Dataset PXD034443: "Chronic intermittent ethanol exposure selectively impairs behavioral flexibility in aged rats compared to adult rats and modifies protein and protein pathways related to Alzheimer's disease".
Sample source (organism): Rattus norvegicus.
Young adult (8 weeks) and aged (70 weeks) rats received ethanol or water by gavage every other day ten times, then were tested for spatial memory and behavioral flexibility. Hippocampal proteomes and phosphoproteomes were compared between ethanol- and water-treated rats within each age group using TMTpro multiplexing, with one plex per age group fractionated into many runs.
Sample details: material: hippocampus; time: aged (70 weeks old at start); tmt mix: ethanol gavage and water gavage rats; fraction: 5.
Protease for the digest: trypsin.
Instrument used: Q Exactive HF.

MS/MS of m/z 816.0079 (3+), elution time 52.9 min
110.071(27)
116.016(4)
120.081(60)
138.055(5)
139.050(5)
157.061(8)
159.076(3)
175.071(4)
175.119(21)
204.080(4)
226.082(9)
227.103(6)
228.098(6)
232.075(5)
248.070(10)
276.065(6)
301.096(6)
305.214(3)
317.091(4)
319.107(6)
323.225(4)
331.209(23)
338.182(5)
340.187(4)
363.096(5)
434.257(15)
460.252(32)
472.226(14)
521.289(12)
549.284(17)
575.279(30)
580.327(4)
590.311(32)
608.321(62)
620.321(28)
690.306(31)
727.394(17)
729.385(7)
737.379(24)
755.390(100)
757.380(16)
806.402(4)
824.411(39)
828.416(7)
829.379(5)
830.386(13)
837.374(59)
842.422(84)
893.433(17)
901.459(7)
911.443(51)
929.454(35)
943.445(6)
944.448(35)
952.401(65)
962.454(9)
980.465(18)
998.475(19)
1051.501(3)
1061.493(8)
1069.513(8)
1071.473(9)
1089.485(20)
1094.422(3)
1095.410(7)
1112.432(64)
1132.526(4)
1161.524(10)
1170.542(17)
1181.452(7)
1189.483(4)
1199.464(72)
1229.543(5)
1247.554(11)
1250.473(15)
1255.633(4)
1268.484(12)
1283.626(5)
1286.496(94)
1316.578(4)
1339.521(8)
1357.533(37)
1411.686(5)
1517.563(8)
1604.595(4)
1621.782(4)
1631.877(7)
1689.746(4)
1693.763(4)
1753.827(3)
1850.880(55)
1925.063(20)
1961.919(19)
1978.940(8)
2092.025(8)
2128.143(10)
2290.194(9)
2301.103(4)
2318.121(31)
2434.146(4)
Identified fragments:
- 175.119: y1
- 331.209: y3
- 460.252: y4
- 575.279: y5
- 690.306: y6
- 837.374: y7
- 952.401: y8
- 1112.432: y9
- 1199.464: y10
- 1286.496: y11
- 1357.533: y12
- 1517.563: y13
- 1604.595: y14
- 434.257: b1
- 521.289: b2
- 608.321: b3
- 755.390: b4
- 842.422: b5
- 929.454: b6
- 1089.485: b7
- 1247.554: b9
- 1094.422: y9-H2O
- 1095.410: y9-NH3
- 1181.452: y10-H2O
- 1268.484: y11-H2O
- 1339.521: y12-H2O
- 590.311: b3-H2O
- 737.379: b4-H2O
- 824.411: b5-H2O
- 911.443: b6-H2O
- 1071.473: b7-H2O
- 1229.543: b9-H2O
- 1316.578: b10-H2O
- 580.327: a3
- 727.394: a4
- 901.459: a6
- 1061.493: a7
- 157.061: int(SS-H2O)
- 159.076: int(AS)
- 175.071: int(SS)
- 204.080: int(C[Carbamidomethyl]A-CO)
- 232.075: int(C[Carbamidomethyl]A)
- 248.070: int(SC[Carbamidomethyl])
- 276.065: int(C[Carbamidomethyl]D)
- 301.096: int(SC[Carbamidomethyl]A-H2O)
- 319.107: int(SC[Carbamidomethyl]A)
- 363.096: int(SC[Carbamidomethyl]D)
- 120.081: imm(F)
- 305.214: intact tag
Candidate peptides: {"[TMTpro]-ESSFSSC[Carbamidomethyl]ASSC[Carbamidomethyl]DFDDEGVR": "99%"}
Calculated mass: 2445.0021 Da
Precursor mass error: -0.1 ppm
Neutral mass: 2445.002 Da
Probably co-isolated: [TMTpro]-EDAHADPEIQPMK[TMTpro]EDDGTFGEYR (4+), giving y2 338.182, b2 549.284, b3 620.321, b4 757.380, b5 828.416, y7 829.379, b6 943.445